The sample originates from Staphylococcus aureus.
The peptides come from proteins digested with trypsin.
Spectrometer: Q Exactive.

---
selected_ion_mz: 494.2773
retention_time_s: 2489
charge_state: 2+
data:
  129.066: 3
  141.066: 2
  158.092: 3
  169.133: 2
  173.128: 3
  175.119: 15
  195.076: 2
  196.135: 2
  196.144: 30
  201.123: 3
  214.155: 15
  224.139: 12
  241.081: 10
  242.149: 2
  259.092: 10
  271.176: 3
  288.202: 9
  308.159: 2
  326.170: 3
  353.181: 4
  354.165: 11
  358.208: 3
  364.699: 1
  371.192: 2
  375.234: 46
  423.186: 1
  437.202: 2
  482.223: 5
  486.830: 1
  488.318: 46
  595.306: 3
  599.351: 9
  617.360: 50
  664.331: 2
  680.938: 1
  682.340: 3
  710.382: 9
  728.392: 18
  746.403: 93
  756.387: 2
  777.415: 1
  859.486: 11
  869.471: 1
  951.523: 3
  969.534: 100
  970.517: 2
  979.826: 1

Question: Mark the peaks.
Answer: y1 (175.119), y2 (288.202), y3 (375.234), y4 (488.318), y5 (617.360), y6 (746.403), y7 (859.486), b2 (242.149), b3 (371.192), y1-NH3 (158.092), y2-NH3 (271.176), y3-NH3 (358.208), y5-H2O (599.351), y6-H2O (728.392), y6-H2O 2+ (364.699), b2-H2O (224.139), b3-H2O (353.181), b3-NH3 (354.165), b4-H2O (482.223), b5-H2O (595.306), b6-H2O (682.340), a2 (214.155), int(LS-CO) (173.128), int(LS) (201.123), int(EE-H2O) (241.081), int(EE) (259.092)

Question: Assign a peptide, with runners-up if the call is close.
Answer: QLEELSLR
Estimated confidence: 99%